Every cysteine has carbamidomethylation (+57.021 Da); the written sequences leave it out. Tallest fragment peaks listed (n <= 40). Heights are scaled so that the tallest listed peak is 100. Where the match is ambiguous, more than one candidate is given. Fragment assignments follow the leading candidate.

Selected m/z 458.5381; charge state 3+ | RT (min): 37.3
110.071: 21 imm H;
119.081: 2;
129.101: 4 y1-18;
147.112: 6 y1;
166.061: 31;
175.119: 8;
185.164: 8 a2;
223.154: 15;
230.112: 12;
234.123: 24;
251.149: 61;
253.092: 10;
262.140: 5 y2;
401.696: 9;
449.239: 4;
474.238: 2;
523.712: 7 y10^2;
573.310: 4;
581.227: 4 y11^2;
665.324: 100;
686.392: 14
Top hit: VIDHDGAGSMEDK
Estimated confidence: very likely, 90%
Could also be: none
Modified residues: none; Formula: C55H88N16O23S; Matched intensity: 16%; Bond coverage: 4 of 12; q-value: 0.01; Protein: Sulfate adenylyltransferase subunit 2 (cysD, Q88NA9); Taxon: Pseudomonas putida; Observed mass: 1372.592 Da; Order taken from the database: V1-I2, H4-E11

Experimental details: Derived from Pseudomonas putida KT2440. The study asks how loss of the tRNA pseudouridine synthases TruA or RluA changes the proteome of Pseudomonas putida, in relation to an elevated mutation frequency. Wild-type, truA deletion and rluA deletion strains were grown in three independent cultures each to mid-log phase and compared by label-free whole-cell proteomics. Enzymatic digestion was performed using trypsin. Instrument = LTQ Orbitrap XL.